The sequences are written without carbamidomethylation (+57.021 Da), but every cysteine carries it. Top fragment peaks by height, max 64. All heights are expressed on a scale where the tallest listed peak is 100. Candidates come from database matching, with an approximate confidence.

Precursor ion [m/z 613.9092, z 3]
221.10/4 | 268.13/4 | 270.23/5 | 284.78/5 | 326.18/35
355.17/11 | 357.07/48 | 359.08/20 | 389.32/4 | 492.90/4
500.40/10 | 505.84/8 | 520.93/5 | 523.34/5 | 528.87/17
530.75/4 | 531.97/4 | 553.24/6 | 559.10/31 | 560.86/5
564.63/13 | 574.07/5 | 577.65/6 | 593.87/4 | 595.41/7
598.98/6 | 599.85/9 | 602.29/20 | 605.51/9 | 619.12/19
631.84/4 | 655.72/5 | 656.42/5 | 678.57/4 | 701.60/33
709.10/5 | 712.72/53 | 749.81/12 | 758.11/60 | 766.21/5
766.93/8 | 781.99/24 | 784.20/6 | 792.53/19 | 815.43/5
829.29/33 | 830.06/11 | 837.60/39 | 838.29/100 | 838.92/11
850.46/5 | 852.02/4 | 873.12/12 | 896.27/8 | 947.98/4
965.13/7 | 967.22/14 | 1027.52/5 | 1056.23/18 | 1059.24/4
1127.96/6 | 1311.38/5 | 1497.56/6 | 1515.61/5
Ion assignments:
b13++	838.29
b12++	758.11
y2	326.18
b13-H2O++ or b13-NH3++	829.29
b11++	701.60
b6	781.99
y9-H2O++ or b5-NH3	602.29
b5	619.12
b8	967.22
b9++	564.63
y6	873.12
y4	598.98
Candidates, best first:
* VEFNEYGQCNCICF, 0.90
Mods: only the fixed ones | Elemental formula: C78H110N20O26S3 | Explained intensity: 42% | Bond coverage: 8 of 13 | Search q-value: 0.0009 | Order not shown by the fragments: V1-E5, G7-Q8

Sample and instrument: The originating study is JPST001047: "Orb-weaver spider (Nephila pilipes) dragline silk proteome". Source organism: Nephila pilipes. The sample: material: dragline silk. Digestion was done with trypsin. The data come from LTQ Orbitrap. Low-resolution MS/MS; allow 0.5 m/z on fragment masses.